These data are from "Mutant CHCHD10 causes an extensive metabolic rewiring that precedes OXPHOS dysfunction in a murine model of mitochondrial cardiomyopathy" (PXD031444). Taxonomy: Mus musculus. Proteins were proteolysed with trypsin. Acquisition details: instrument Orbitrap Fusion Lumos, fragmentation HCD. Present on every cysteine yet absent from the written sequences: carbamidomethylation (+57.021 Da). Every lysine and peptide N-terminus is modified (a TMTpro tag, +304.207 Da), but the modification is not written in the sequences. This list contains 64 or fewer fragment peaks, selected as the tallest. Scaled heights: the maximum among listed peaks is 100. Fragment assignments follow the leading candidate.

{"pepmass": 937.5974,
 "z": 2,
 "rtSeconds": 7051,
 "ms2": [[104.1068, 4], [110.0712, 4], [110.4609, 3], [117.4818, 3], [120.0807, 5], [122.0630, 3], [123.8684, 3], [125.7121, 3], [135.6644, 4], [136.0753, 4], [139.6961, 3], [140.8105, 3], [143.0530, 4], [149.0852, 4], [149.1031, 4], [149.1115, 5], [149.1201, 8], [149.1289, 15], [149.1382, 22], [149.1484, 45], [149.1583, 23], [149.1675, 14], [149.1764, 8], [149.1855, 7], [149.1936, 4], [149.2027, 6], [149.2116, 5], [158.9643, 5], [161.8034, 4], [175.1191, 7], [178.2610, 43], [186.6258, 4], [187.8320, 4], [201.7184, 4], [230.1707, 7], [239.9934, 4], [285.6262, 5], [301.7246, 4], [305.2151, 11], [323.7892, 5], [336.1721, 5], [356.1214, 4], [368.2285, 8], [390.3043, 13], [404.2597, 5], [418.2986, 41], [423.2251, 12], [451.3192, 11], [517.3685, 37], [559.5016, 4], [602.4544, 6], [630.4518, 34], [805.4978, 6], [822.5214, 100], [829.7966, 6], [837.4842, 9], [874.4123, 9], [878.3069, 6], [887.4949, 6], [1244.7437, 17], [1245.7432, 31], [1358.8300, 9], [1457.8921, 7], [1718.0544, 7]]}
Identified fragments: y1 (175.1191); y7 (822.5214); y11 (1244.7437); b1 (418.2986); b2 (517.3685); b3 (630.4518); y3-NH3 (368.2285); y7-NH3 (805.4978); b10-H2O (1358.8300); a1 (390.3043); a3 (602.4544); internal PPLD (423.2251); whole tag (305.2151)
Match: LVLPPLDPLNLPLR
ID confidence: highly likely
Modifications: only the fixed ones
Monoisotopic mass: 1873.1725 Da
Matched intensity: 42%
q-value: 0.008
Protein match: Superkiller complex protein 2 (Skic2, Q6NZR5)
Protein positions: 7-20
Measured neutral mass: 1873.180 Da